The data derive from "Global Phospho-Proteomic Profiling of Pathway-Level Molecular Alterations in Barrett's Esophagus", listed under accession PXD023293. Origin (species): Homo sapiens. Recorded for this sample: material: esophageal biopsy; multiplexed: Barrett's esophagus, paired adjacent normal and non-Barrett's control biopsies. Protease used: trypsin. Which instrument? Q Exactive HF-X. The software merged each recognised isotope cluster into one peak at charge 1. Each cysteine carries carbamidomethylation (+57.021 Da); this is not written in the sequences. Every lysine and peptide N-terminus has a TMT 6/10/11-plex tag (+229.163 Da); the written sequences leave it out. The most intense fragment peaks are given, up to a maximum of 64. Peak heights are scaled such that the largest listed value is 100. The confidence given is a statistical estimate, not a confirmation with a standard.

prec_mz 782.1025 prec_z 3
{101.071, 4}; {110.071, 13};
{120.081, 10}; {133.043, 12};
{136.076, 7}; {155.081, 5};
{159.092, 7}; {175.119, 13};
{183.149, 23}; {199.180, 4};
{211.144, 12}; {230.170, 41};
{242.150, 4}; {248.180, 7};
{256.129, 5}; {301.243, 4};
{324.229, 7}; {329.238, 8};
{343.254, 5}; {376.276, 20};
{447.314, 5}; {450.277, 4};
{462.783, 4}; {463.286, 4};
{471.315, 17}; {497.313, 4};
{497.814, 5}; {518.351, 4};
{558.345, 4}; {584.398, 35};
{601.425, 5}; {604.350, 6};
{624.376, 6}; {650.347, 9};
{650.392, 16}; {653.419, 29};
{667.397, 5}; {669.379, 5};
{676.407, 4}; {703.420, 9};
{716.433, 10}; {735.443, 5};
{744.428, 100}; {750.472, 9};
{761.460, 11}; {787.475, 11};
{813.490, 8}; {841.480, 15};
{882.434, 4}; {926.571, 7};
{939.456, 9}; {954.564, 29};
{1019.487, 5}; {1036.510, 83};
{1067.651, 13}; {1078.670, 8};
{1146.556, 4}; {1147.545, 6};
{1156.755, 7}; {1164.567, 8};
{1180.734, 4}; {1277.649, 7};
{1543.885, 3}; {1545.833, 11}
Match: IGALCPLLLQPGTMSTSSLR
Confidence in the match: 0.99
Monoisotopic mass: 2343.2857 Da
Share of listed intensity explained: 66%
Backbone bonds with an ion: 13 of 19
Taxon: Homo sapiens
Residues the ladder does not order: G2-A3, T13-M14, S15-L19
Fragment annotation:
mz,ion
101.07,Q immonium
133.04,C(cam) immonium
155.08,PG internal
175.12,y1
183.15,PL-CO internal
211.14,PL internal
230.17,tag ion
242.15,LQ internal
256.13,PGT internal
324.23,PLL internal
343.25,b1
471.32,b3
584.40,b4
650.35,y6
716.43,a5
744.43,b5
813.49,a6
841.48,b6
882.43,y8
926.57,a7
939.46,y9
954.56,b7
1019.49,y10-NH3
1036.51,y10
1067.65,b8
1146.56,y11-H2O
1147.55,y11-NH3
1164.57,y11
1180.73,b9
1277.65,y12